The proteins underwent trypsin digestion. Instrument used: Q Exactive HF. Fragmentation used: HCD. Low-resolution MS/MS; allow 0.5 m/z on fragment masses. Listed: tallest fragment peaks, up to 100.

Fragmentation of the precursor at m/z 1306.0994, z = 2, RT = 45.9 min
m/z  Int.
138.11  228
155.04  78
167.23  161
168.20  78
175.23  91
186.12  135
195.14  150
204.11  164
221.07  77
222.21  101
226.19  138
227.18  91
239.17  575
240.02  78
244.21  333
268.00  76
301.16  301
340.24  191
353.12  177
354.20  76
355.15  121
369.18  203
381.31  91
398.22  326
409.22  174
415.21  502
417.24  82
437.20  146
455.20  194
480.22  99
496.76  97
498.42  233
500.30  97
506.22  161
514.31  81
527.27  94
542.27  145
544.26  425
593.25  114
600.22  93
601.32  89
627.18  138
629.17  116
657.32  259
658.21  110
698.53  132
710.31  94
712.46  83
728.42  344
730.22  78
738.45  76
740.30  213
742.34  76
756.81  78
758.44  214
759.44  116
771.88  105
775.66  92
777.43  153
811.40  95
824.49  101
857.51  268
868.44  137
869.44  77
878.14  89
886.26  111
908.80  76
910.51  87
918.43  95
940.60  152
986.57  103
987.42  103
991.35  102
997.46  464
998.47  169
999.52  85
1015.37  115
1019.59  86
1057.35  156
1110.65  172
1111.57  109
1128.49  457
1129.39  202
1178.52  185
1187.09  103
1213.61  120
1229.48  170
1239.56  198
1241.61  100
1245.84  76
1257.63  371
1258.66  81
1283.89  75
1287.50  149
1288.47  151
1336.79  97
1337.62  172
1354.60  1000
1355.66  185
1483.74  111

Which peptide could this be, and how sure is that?
THTDSSEKELEPEAAEEALENGPK [near certain, 99%]

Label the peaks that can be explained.
- 244.21: y2
- 301.16: y3
- 415.21: y4
- 544.26: y5
- 657.32: y6
- 728.42: y7
- 857.51: y8
- 986.57: y9
- 1257.63: y12
- 1483.74: y14
- 1187.09: y22²⁺
- 239.17: b2
- 340.24: b3
- 455.20: b4
- 542.27: b5
- 629.17: b6
- 758.44: b7
- 886.26: b8
- 1015.37: b9
- 226.19: y2-H2O
- 398.22: y4-NH3
- 527.27: y5-NH3
- 221.07: b2-H2O
- 437.20: b4-H2O
- 740.30: b7-H2O
- 868.44: b8-H2O
- 997.46: b9-H2O
- 514.31: a5
- 730.22: a7
- 987.42: a9
- 1229.48: a11
- 1128.49: b10 or y11
- 1239.56: b11-H2O or y12-H2O
- 1337.62: b12-NH3 or y13-NH3
- 1354.60: y13 or b12
- 658.21: y6 M+1
- 759.44: b7 M+1
- 1258.66: y12 M+1